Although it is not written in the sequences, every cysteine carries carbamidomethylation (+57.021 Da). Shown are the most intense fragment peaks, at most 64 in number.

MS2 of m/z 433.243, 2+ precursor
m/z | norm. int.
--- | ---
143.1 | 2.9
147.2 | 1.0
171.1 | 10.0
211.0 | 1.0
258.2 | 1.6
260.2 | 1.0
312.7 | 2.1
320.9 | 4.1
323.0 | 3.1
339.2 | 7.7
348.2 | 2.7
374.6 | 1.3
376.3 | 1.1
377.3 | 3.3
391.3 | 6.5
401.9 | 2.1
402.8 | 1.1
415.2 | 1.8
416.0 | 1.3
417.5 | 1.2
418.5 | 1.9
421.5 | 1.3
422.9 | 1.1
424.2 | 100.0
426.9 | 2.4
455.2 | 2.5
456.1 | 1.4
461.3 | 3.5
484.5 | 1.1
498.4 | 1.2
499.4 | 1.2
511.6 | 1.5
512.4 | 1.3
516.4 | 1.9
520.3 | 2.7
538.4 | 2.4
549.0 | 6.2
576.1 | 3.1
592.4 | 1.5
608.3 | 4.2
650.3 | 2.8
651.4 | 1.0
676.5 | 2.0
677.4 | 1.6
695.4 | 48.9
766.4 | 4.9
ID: VASFSNIK (99%)
Modifications: none; Formula: C39H64N10O12; Calculated monoisotopic mass: 864.4705 Da; Matched intensity: 68%; Backbone bonds with an ion: 4 of 7; Protein: Phage cI-like repressor (NWMN_0994, A0A0H3K845); Residues: 225-232; Organism: Staphylococcus aureus; Stretches of unproven order: S5-K8
Assigned peaks: 461.3 y4, 608.3 y5, 695.4 y6, 348.2 y6^2, 766.4 y7, 171.1 b2, 143.1 a2, 424.2 prec-H2O^2

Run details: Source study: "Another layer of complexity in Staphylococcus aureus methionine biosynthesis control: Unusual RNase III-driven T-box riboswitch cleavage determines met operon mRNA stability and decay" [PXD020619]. Species sampled: Staphylococcus aureus subsp. aureus str. Newman. Recorded for this sample: strain: Newman; material: cells; medium: chemically defined medium without methionine; treatment: methionine addition after methionine deprivation; dose: 10 mM methionine; time: 240 min after methionine addition; method: Orbitrap Elite, label-free. The digesting enzyme was trypsin. Fragmentation used: CID. Fragment tolerance: 0.5 m/z.